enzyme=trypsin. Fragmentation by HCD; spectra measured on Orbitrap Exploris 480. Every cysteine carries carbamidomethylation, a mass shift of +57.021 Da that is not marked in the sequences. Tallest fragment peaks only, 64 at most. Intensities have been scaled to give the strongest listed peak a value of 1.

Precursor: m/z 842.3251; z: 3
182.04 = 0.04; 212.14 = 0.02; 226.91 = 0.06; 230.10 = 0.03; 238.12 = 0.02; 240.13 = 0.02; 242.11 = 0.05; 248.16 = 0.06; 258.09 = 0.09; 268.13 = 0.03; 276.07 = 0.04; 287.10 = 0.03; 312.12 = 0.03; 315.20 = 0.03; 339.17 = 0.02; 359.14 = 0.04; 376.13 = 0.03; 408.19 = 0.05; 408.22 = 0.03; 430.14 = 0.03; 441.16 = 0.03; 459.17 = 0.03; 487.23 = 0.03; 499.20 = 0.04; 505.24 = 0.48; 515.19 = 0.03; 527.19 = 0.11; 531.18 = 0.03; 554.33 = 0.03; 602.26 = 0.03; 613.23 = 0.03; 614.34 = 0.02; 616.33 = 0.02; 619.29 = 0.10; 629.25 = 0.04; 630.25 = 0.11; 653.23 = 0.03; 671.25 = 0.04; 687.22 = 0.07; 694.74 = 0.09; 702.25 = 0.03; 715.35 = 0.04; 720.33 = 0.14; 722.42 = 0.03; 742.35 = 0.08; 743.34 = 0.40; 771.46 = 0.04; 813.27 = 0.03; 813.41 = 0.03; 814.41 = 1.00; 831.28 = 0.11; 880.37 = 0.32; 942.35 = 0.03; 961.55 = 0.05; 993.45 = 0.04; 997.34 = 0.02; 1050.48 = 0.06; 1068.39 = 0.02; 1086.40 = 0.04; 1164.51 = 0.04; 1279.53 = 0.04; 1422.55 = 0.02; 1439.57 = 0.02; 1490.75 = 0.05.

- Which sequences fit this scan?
  SGPPCGDCPSACDNGLCTNPCTK (0.99)

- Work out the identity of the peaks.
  {"242.11": "b3", "248.16": "y2", "287.10": "internal DNG", "339.17": "b4", "359.14": "internal PCT", "376.13": "internal CTN", "408.19": "y3", "430.14": "internal PCGD", "487.23": "y4-18", "499.20": "b5", "505.24": "y4", "527.19": "internal PPCGD", "531.18": "internal PSACD", "602.26": "y5-17", "619.29": "y5", "653.23": "b7-18", "671.25": "b7", "687.22": "internal PPCGDC", "720.33": "y6", "813.27": "b8-18", "831.28": "b8", "880.37": "y7", "993.45": "y8", "997.34": "b10-18", "1050.48": "y9", "1068.39": "b11-18", "1086.40": "b11", "1164.51": "y10", "1279.53": "y11", "1422.55": "y12-17", "1439.57": "y12"}

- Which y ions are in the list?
  y2, y3, y4, y5, y6, y7, y8, y9, y10, y11 and y12.

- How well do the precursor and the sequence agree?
  Theoretical m/z 842.3255; mass error -0.4 ppm.